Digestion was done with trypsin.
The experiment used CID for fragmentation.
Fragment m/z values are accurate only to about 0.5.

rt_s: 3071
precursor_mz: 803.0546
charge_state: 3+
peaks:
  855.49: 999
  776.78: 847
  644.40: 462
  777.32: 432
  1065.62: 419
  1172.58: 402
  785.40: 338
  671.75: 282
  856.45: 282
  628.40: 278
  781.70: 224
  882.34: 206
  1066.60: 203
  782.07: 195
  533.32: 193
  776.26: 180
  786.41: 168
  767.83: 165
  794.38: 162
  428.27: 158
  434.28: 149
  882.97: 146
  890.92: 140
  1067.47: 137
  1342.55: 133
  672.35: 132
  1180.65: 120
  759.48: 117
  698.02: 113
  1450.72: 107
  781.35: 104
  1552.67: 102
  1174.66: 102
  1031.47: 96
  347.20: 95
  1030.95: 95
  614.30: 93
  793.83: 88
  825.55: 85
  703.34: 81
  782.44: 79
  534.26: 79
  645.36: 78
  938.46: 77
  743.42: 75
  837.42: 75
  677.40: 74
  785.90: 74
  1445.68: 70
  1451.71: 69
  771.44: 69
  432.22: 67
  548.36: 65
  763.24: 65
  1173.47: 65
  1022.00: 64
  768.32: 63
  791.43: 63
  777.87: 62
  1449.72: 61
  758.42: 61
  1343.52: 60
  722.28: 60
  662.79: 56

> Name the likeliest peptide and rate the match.
DK(tmtpro)EC(cam)TEC(cam)DPLPNPSLTAR
Confidence: high

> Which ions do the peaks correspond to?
{"347.20": "y3", "644.40": "y6", "758.42": "y7", "855.49": "y8", "428.27": "y8++", "1065.62": "y10", "533.32": "y10++", "1180.65": "y11", "785.40": "y14++", "548.36": "b2", "677.40": "b3", "837.42": "b4", "938.46": "b5", "614.30": "b7++", "1342.55": "b8", "671.75": "b8++", "1552.67": "b10", "776.78": "b10++", "825.55": "b11++", "882.34": "b12++", "1031.47": "b15++", "767.83": "b10-H2O++", "1022.00": "b15-H2O++", "645.36": "y6 isotope", "856.45": "y8 isotope", "1066.60": "y10 isotope", "1343.52": "b8 isotope"}